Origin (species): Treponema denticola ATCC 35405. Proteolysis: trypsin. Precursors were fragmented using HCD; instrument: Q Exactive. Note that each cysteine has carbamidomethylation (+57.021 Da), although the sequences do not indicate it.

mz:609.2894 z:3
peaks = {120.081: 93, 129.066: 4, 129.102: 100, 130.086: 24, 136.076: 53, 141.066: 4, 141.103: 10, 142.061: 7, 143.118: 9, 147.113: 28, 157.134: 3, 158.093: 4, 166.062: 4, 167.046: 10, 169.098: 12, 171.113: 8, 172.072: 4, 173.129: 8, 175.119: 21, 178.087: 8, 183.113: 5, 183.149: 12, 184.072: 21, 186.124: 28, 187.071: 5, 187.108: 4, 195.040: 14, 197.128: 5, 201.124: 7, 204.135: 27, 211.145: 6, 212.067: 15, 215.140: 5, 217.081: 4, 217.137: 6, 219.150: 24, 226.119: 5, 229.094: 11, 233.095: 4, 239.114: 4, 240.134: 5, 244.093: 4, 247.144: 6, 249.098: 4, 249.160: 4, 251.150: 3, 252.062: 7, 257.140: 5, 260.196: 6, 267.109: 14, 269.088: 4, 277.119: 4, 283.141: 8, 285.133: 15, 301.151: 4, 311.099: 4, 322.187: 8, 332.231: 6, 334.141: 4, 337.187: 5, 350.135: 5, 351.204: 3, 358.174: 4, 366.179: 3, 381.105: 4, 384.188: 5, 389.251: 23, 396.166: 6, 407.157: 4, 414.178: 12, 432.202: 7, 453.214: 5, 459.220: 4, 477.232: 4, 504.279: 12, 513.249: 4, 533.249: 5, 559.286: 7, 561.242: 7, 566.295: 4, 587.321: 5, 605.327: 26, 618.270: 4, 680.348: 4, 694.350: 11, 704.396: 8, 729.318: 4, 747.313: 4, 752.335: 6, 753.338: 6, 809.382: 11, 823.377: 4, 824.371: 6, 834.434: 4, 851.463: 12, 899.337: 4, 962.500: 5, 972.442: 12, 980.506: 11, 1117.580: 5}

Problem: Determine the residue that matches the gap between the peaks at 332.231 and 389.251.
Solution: The gap equals 57.020 and corresponds to glycine (G), which has a residue mass of 57.021.

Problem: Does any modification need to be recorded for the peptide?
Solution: The answer is no.

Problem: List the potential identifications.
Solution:
  NNGEFFHEFVTDGKGK (99%)

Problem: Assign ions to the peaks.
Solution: y1 at 147.113; y2 at 204.135; y3 at 332.231; y4 at 389.251; y5 at 504.279; y6 at 605.327; y7 at 704.396; y8 at 851.463; y9 at 980.506; y10++ at 559.286; b2 at 229.094; y1-H2O at 129.102; y1-NH3 at 130.086; y2-H2O at 186.124; y2-NH3 at 187.108; y6-H2O at 587.321; y8-NH3 at 834.434; y9-H2O at 962.500; b2-NH3 at 212.067; b3-NH3 at 269.088; DGK internal at 301.151; GEF internal at 334.141; DGKG internal at 358.174; FHE-H2O internal at 396.166; FHE internal at 414.178; FFH internal at 432.202; EFVT internal at 477.232; HEFV internal at 513.249; immonium F at 120.081

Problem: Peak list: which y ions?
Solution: y1, y2, y3, y4, y5, y6, y7, y8, y9 and y10.

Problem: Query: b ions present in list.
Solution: b2.

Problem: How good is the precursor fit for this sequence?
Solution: theoretical_mz=609.2883; error=+1.8 ppm.